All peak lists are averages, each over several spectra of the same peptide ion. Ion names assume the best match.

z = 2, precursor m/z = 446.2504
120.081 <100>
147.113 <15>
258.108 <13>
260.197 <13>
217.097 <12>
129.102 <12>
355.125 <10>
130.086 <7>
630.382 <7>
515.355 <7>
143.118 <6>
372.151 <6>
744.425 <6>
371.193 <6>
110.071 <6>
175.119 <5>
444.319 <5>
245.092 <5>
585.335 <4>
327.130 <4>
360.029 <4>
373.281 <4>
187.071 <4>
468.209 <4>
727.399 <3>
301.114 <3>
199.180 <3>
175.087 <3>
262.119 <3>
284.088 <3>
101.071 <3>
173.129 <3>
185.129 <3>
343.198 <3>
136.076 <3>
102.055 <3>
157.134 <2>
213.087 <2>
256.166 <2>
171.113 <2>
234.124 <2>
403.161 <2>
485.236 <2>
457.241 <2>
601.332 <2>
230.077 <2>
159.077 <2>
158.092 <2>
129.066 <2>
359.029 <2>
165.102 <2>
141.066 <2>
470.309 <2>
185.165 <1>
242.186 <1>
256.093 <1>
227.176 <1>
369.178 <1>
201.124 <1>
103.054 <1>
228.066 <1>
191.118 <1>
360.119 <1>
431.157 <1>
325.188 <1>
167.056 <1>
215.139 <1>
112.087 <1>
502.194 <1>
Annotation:
immonium F 120.081
y1+ 147.113
internal N(deam)AA 258.108
y2+ 260.197
y1-H2O+ 129.102
y1-NH3+ 130.086
y6+ 630.382
y5+ 515.355
internal NN(deam)AA 372.151
y7+ 744.425
internal N(deam)AAI 371.193
y4+ 444.319
b2-NH3+ 245.092
y3+ 373.281
internal N(deam)A 187.071
internal NN(deam)A 301.114
internal II-CO 199.180
b2+ 262.119
internal AI 185.129
internal AI-CO 157.134
internal AAI 256.166
a2+ 234.124
internal NN(deam) 230.077
internal N(deam)A-CO 159.077
y2-H2O+ 242.186
internal II 227.176
b3-NH3+ 360.119
b4-NH3+ 431.157
b5-NH3+ 502.194
Rank 1: FNN(deam)AAIIK (confidence 99%)
Explained intensity: 68%
Cleavages seen: 7 of 7
Source protein: Protease 7 (ompT, P09169)
Location: 66-73
Organism: Escherichia coli
Order not fixed by the main ion series: none

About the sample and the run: Species sampled: Escherichia coli. Note that fragmentation was by HCD.